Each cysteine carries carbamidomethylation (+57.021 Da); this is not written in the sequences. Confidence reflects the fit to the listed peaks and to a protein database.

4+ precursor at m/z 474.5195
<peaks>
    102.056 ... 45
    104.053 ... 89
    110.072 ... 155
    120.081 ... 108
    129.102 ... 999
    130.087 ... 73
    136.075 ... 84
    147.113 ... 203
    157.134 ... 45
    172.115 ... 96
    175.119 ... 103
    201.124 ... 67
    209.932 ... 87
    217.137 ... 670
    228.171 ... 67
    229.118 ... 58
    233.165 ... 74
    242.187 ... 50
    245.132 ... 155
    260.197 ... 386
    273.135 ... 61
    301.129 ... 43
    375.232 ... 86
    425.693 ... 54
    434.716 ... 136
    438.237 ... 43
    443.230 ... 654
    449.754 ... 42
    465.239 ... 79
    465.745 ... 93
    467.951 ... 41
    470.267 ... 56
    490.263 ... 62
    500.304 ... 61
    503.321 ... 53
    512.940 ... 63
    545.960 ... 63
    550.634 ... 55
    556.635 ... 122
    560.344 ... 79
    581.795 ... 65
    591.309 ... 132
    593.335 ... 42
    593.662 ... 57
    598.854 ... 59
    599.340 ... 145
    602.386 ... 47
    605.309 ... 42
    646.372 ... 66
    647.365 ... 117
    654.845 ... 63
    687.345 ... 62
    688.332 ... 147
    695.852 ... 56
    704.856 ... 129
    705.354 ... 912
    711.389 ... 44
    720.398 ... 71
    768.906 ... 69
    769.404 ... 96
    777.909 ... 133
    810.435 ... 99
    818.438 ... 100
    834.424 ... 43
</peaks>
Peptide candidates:
- VKLDENSEKHLVKDLK - 0.99
Molecular formula: C83H143N23O27; Calculated monoisotopic mass: 1894.0524 Da; Precursor error: -1.8 ppm; Share of listed intensity explained: 39%; Protein match: Cyclin-dependent kinase 12 (CDK12, Q9NYV4); Position in protein: 481-496; Species: Homo sapiens; Order not fixed by the main ion series: E5-N6, S7-L11, K13-D14
Peak assignments:
<peaks>
    102.056 ... 45 "imm E"
    104.053 ... 89 "n/a"
    110.072 ... 155 "imm H"
    120.081 ... 108 "n/a"
    129.102 ... 999 "y1-H2O+"
    130.087 ... 73 "y1-NH3+"
    136.075 ... 84 "n/a"
    147.113 ... 203 "y1+"
    157.134 ... 45 "n/a"
    172.115 ... 96 "n/a"
    175.119 ... 103 "n/a"
    201.124 ... 67 "n/a"
    209.932 ... 87 "n/a"
    217.137 ... 670 "n/a"
    228.171 ... 67 "b2+"
    229.118 ... 58 "n/a"
    233.165 ... 74 "n/a"
    242.187 ... 50 "y2-H2O+"
    245.132 ... 155 "n/a"
    260.197 ... 386 "y2+"
    273.135 ... 61 "n/a"
    301.129 ... 43 "n/a"
    375.232 ... 86 "n/a"
    425.693 ... 54 "n/a"
    434.716 ... 136 "n/a"
    438.237 ... 43 "n/a"
    443.230 ... 654 "n/a"
    449.754 ... 42 "y15++++"
    465.239 ... 79 "n/a"
    465.745 ... 93 "n/a"
    467.951 ... 41 "n/a"
    470.267 ... 56 "prec-NH3++++"
    490.263 ... 62 "n/a"
    500.304 ... 61 "n/a"
    503.321 ... 53 "y4+"
    512.940 ... 63 "n/a"
    545.960 ... 63 "b14+++"
    550.634 ... 55 "n/a"
    556.635 ... 122 "y14+++"
    560.344 ... 79 "n/a"
    581.795 ... 65 "b10-H2O++"
    591.309 ... 132 "n/a"
    593.335 ... 42 "n/a"
    593.662 ... 57 "n/a"
    598.854 ... 59 "y10++"
    599.340 ... 145 "y15+++"
    602.386 ... 47 "y5+"
    605.309 ... 42 "n/a"
    646.372 ... 66 "n/a"
    647.365 ... 117 "y11-NH3++"
    654.845 ... 63 "n/a"
    687.345 ... 62 "n/a"
    688.332 ... 147 "n/a"
    695.852 ... 56 "n/a"
    704.856 ... 129 "n/a"
    705.354 ... 912 "n/a"
    711.389 ... 44 "y12-H2O++"
    720.398 ... 71 "y12++"
    768.906 ... 69 "y13-H2O++"
    769.404 ... 96 "y13-H2O++ isotope"
    777.909 ... 133 "y13++"
    810.435 ... 99 "n/a"
    818.438 ... 100 "b14++"
    834.424 ... 43 "n/a"
</peaks>

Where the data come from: organism=Homo sapiens. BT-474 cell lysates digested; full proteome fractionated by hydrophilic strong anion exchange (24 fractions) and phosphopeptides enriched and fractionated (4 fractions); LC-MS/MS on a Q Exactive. Conditions of this sample: material: cultured breast cancer cells. Enzyme: trypsin. Fragmentation method: HCD.